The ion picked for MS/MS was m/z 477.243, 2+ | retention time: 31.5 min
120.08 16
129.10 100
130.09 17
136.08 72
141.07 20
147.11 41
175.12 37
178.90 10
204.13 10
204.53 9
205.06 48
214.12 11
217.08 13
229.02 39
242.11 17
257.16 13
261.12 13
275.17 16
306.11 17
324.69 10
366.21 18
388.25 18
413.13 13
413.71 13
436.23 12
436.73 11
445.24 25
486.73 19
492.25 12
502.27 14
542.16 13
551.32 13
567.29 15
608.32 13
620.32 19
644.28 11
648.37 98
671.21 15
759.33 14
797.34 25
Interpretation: M[+15.9949]GTPYLQK [confident, 99%]
Mods: oxidation on M1
Monoisotopic mass: 952.4688 Da
Explained intensity: 56%
Bonds covered: 6 of 7
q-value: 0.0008
Identified fragments: 129.10 y1-H2O, 130.09 y1-NH3, 136.08 immonium Y, 141.07 b2-CH4SO, 147.11 y1, 205.06 b2, 242.11 b3-CH4SO, 257.16 y2-H2O, 275.17 y2, 306.11 b3, 324.69 y5^2, 366.21 y6-H2O^2, 388.25 y3, 551.32 y4, 648.37 y5

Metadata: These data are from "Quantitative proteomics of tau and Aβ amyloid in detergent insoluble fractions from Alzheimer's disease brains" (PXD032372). The sample was sourced from Homo sapiens. Conditions of this sample: material: frontal cortex; clinical group: Alzheimer's disease. The protease here was trypsin. For these measurements the instrument was Orbitrap Eclipse and fragmentation was done by HCD.